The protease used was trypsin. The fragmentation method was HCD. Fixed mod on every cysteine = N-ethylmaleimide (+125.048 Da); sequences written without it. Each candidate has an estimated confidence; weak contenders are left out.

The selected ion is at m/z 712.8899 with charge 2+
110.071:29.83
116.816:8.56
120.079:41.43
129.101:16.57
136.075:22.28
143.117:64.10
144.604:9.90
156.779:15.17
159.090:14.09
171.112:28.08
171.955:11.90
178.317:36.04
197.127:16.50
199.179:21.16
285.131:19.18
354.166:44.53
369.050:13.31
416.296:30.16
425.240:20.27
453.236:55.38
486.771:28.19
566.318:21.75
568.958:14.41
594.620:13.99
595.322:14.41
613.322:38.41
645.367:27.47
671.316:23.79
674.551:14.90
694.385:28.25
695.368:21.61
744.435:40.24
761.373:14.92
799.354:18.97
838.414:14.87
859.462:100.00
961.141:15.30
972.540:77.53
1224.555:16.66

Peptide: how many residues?
Residue count: 12.

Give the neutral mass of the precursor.
Using (m/z − 1.00728) × 2, the mass is 1423.765 Da.

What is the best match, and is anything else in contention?
[Gln->pyro-Glu]-QLEVLDVNDIRK (99%)

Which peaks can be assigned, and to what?
y3 at 416.296; y5 at 645.367; y6 at 744.435; y7 at 859.462; y8 at 972.540; b3 at 354.166; b4 at 453.236; b5 at 566.318; y1-H2O at 129.101; a2 at 197.127; a4 at 425.240